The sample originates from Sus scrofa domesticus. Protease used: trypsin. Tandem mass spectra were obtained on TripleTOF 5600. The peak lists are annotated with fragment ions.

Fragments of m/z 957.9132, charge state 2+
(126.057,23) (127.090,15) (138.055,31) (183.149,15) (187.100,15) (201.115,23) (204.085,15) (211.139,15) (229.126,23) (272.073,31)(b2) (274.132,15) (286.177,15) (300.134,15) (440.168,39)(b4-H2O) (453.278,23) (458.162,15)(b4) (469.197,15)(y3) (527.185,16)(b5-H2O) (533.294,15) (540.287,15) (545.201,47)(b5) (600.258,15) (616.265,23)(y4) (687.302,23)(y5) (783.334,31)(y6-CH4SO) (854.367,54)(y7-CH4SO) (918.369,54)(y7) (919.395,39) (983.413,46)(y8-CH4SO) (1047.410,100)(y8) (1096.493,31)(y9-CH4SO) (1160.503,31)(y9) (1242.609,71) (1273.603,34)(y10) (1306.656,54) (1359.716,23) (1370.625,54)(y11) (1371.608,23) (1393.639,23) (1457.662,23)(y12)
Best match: (-17.03)-QC(+57.02)SVSPLLEAC(+57.02)AFM(+15.99)M(+15.99)R 99%
Modifications: cyclisation to pyroglutamate on the N-terminus, carbamidomethylation on C2, carbamidomethylation on C11, oxidation on M14 and oxidation on M15
Molecular formula: C79H127N21O26S4
Precursor error: -1.3 ppm
Matched intensity: 56%